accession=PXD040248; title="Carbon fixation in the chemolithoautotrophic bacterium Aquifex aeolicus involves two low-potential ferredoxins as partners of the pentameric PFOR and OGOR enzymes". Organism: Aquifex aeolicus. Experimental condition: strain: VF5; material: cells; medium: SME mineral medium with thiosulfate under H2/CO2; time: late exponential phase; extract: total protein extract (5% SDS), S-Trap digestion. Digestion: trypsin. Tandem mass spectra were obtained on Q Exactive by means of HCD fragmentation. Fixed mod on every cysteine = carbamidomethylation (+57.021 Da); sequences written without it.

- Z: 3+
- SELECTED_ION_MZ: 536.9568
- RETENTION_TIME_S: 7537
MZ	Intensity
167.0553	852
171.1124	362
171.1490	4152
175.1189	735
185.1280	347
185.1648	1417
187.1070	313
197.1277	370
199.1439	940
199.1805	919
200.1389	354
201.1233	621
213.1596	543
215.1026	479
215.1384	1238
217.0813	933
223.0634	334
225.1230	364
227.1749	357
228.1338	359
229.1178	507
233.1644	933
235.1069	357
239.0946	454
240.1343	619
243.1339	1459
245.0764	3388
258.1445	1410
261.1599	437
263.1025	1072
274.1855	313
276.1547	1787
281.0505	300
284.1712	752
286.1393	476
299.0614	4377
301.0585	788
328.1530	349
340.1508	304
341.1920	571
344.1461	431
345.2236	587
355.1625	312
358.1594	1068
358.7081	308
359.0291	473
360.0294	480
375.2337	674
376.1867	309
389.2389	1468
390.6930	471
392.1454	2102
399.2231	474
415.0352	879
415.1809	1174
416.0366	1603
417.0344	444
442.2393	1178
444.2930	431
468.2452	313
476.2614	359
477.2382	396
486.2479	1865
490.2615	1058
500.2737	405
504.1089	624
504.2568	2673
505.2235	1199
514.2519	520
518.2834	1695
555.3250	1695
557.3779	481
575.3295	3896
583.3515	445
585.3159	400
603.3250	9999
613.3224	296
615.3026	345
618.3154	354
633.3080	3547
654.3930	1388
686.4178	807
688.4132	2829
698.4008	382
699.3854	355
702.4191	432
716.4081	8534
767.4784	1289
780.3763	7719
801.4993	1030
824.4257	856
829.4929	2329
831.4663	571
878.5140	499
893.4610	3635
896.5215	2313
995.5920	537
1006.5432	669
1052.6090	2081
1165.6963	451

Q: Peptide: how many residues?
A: 13 residues long.

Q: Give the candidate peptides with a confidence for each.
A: RPYSVLLFDEIEK [99%]

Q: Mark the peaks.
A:
276.1547,y2
389.2389,y3
518.2834,y4
633.3080,y5
780.3763,y6
390.6930,y6(2+)
893.4610,y7
1006.5432,y8
504.2568,b4
603.3250,b5
716.4081,b6
358.7081,b6(2+)
829.4929,b7
258.1445,y2-18
500.2737,y4-18
615.3026,y5-18
486.2479,b4-18
585.3159,b5-18
698.4008,b6-18
699.3854,b6-17
476.2614,a4
575.3295,a5
688.4132,a6
801.4993,a7
185.1648,internal-VL-28
187.1070,internal-SV
199.1805,internal-LL-28
213.1596,internal-VL
215.1384,internal-EI-28
217.0813,internal-DE-28
225.1230,internal-EI-18
227.1749,internal-LL
233.1644,internal-LF-28
235.1069,internal-FD-28
243.1339,internal-EI
245.0764,internal-DE
261.1599,internal-LF
263.1025,internal-FD
340.1508,internal-DEI-18
358.1594,internal-DEI
376.1867,internal-LFD
392.1454,internal-FDE
Looks chimeric with: VVDELGVELVLTGHK, charge 3, m/z 536.64; its peaks: b2 199.1439, y2 284.1712, y3 341.1920, y4 442.2393, y5 555.3250, b6 613.3224, y6 654.3930, y7 767.4784, y8 896.5215, y9 995.5920, y10 1052.6090, y11 1165.6963